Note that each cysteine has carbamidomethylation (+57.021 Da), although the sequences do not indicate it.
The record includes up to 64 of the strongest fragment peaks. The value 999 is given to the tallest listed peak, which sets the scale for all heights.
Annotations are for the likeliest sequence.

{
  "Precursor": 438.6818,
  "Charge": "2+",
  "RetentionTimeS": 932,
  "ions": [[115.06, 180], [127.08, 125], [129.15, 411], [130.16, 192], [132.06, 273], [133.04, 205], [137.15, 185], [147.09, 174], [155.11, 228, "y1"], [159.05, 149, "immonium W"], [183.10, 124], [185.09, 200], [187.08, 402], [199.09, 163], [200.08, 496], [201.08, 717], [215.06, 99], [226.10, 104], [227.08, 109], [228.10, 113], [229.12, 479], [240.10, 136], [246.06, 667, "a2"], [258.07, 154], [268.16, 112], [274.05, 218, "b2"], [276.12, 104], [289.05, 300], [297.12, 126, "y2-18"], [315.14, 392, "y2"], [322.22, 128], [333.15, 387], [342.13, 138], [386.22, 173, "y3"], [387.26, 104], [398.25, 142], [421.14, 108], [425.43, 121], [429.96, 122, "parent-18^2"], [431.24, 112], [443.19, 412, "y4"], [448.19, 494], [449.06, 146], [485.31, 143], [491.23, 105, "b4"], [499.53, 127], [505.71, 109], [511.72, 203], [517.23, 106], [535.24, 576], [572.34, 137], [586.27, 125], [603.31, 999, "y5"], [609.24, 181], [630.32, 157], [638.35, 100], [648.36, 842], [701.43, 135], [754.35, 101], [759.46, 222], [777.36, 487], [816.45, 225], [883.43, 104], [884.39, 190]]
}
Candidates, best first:
1. SWCGACK[+8.0142]	99%
Chemical formula: C29[13C]6H53N9[15N]2O11S2
Calculated mass: 875.3509 Da
Explained intensity: 23%
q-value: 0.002
Protein: Thioredoxin domain-containing protein 12 (TXNDC12, O95881)
Protein positions: 64-70
Organism: Homo sapiens
Neutral mass: 875.349 Da
Residues the ladder does not order: S1-W2

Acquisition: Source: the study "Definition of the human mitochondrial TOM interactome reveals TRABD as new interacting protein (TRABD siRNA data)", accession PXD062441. Organism: Homo sapiens. Sample details: strain: HEK293 Flp-In T-REx; material: whole cell lysate; medium: SILAC DMEM high glucose with 10% dialyzed FBS; time: 72 h after siRNA transfection; silac mix: TRABD siRNA versus non-targeting siRNA. The sample was digested using trypsin. The mass spectrometer used was Orbitrap Ascend, with HCD as the fragmentation method. Fragment masses are of low resolution, good to about 0.5 m/z.